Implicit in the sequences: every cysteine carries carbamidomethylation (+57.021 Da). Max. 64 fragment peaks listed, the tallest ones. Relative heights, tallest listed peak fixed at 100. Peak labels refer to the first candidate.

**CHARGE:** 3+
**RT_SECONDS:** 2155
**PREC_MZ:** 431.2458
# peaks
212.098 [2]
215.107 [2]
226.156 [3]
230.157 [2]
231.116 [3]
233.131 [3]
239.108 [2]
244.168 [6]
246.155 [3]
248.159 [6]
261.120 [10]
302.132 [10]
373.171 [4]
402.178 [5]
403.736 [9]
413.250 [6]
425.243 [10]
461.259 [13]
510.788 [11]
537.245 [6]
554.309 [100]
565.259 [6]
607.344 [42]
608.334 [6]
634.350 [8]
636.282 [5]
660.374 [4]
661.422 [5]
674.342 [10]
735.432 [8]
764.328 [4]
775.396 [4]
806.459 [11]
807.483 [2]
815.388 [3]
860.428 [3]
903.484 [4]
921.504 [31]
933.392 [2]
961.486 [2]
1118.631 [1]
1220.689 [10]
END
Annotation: internal-KP at 226.156; a3 at 244.168; y2 at 248.159; internal-SVD at 302.132; internal-SVDA at 373.171; y7++ at 403.736; precursor-H2O+++ at 425.243; y8++ at 461.259; y9++ at 510.788; y10++ at 554.309; y5 at 607.344; y6 at 735.432; y8-H2O at 903.484; y8 at 921.504; y11 at 1220.689
Candidate: ALSVDAKPYVTK (99%)
Formula: C59H98N14O18; Calculated monoisotopic mass: 1290.7184 Da; Intensity explained: 68%; Cleavages seen: 8 of 11; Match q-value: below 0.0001; Measured neutral mass: 1290.716 Da; Order not shown by the fragments: P8-V10, T11-K12

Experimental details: The material is from Oncorhynchus mykiss. Experimental condition: material: posterior intestinal mucosa; treatment: Yersinia ruckeri biotype 1 (CSF007-82) bath exposure; time: 3 days post exposure; extract: FASP tryptic digest. Peptides were produced with trypsin as the protease. MS instrument: TripleTOF 5600.